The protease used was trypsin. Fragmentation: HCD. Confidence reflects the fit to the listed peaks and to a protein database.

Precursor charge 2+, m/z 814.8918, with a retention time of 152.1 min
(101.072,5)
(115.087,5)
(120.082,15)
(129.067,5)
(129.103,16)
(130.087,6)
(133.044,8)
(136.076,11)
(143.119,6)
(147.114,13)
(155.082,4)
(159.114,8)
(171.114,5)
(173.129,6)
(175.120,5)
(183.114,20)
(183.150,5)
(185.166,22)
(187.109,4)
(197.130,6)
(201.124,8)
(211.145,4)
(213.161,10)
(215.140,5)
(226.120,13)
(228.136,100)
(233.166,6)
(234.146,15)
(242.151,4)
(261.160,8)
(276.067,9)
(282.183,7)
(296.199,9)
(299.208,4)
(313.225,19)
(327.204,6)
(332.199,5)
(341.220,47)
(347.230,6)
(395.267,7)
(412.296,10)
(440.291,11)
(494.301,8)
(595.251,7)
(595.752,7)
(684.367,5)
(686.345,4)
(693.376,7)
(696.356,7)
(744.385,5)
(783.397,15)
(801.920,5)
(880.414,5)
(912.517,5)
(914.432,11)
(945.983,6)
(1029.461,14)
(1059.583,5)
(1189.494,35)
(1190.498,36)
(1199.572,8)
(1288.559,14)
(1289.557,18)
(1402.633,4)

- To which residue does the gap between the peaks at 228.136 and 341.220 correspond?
  Difference 113.084, in line with leucine or isoleucine (L/I) (residue mass 113.084).

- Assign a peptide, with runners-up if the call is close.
  GAVLVC[+57.0215]DMSSN[+0.9840]FLSK (confidence 99%)

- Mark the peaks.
  101.07 a2; 120.08 imm. F; 129.07 b2; 129.10 y1-H2O; 130.09 y1-NH3; 133.04 imm. C(cam); 143.12 internal AV-CO; 147.11 y1; 171.11 internal AV; 173.13 internal LS-CO; 183.11 internal LS-H2O; 185.17 internal VL-CO; 201.12 internal LS; 213.16 internal VL; 228.14 b3; 233.17 internal FL-CO; 234.15 y2; 261.16 internal FL; 276.07 internal C[+57.0215]D; 313.23 a4; 341.22 b4; 347.23 y3; 412.30 a5; 440.29 b5; 494.30 y4; 595.25 y10(2+); 595.75 y10(2+) 13C; 696.36 y6; 783.40 y7; 914.43 y8; 1029.46 y9; 1189.49 y10; 1190.50 y10 13C; 1288.56 y11; 1289.56 y11 13C